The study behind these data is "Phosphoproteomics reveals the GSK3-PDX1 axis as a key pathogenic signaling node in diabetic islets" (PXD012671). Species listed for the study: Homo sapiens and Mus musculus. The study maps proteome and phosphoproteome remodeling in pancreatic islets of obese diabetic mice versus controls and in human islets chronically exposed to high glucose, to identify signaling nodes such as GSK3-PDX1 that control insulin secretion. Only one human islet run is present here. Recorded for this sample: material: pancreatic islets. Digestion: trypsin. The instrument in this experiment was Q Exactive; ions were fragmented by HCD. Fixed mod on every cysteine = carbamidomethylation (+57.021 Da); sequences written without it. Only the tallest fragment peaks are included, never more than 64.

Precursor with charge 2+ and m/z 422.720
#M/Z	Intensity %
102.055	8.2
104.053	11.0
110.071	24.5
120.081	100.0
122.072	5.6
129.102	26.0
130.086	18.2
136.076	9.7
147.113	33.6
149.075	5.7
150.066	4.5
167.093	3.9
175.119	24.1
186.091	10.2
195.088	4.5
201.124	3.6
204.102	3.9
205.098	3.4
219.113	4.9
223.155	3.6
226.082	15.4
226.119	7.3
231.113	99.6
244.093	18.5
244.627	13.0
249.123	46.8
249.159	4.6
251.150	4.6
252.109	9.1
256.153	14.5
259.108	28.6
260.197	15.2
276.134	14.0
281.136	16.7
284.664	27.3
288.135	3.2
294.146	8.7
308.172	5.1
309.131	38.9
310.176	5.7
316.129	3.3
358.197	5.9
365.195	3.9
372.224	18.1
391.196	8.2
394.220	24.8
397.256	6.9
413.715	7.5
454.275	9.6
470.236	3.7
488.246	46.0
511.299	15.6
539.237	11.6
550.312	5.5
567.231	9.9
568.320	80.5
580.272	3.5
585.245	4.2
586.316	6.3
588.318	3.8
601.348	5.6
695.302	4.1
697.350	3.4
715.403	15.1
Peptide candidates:
* EFGGGHIK (confidence 99%)
Elemental formula: C38H57N11O11
Share of listed intensity explained: 56%
Residues whose order the peaks leave open: none
Matched peaks: 102.06 [a1], 110.07 [Imm-H], 120.08 [Imm-F], 129.10 [y1-H2O], 130.09 [y1-NH3], 147.11 [y1], 167.09 [int GH-CO], 195.09 [int GH], 205.10 [int FG], 223.16 [int HI-CO], 249.12 [a2], 251.15 [int HI], 252.11 [int GGH], 256.15 [y5++], 259.11 [b2-H2O], 260.20 [y2], 284.66 [y6++], 308.17 [int GHI], 309.13 [int GGGH], 316.13 [b3-H2O], 358.20 [y7++], 365.20 [int GGHI], 397.26 [y3], 413.72 [precursor-H2O++], 454.28 [y4], 511.30 [y5], 567.23 [b6-H2O], 568.32 [y6], 585.25 [b6]